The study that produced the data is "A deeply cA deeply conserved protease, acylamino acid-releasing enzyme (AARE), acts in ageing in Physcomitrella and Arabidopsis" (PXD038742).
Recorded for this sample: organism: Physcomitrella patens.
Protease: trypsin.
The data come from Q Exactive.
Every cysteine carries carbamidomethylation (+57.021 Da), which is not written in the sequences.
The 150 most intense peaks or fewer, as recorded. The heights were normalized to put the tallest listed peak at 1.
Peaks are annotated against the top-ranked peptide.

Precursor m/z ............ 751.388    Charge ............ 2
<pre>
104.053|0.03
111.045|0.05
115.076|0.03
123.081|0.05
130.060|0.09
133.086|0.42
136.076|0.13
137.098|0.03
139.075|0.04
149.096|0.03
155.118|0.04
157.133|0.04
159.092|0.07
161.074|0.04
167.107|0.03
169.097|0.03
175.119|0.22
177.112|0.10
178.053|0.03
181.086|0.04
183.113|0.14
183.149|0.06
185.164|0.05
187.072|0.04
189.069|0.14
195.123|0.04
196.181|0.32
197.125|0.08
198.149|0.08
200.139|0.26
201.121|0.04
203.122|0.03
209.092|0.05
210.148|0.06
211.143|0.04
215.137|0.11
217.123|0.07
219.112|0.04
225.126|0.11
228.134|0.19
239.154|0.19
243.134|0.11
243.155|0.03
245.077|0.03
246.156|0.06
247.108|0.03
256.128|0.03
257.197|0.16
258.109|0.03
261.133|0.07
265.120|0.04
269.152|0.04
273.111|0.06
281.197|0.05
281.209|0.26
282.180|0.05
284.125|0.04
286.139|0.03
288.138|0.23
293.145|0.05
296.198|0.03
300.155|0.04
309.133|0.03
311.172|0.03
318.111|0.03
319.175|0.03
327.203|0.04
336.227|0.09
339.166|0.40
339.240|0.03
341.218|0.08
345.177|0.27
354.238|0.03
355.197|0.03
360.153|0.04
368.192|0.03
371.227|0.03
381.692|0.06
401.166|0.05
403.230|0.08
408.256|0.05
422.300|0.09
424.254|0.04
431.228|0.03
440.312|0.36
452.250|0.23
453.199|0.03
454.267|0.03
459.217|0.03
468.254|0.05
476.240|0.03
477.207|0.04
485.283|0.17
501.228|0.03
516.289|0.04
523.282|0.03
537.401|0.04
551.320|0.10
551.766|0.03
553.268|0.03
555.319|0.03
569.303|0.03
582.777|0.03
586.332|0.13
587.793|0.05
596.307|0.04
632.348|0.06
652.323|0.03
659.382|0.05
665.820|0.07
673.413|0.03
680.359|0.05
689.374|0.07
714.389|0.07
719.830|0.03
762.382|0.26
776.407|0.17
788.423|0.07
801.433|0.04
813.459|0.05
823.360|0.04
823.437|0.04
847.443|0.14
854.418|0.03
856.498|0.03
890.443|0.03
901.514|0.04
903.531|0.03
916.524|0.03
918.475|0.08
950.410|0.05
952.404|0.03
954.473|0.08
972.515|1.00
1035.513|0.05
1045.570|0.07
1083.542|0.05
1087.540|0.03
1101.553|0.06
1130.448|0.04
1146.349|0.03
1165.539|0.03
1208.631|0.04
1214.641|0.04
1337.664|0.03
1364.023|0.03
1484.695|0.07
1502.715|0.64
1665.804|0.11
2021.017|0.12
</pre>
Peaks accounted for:
104.053: imm. M
161.074: a2
175.119: y1
189.069: b2
288.138: b3
381.692: y6(2+)
403.230: y3
501.228: y4-NH3
762.382: y6
972.515: y8
1083.542: y9-H2O
1101.553: y9
1214.641: y10
Peptide candidates:
* GMVLEPLPFDVER | secure, 99%
Modifications: none
Elemental formula: C68H108N16O20S
Matched intensity: 18%
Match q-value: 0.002
Source protein: Long-chain-fatty-acid--CoA ligase (LOC112282871, A9TF59)
Residues whose order the peaks leave open: G1-M2, P6-L7, P8-D10, V11-E12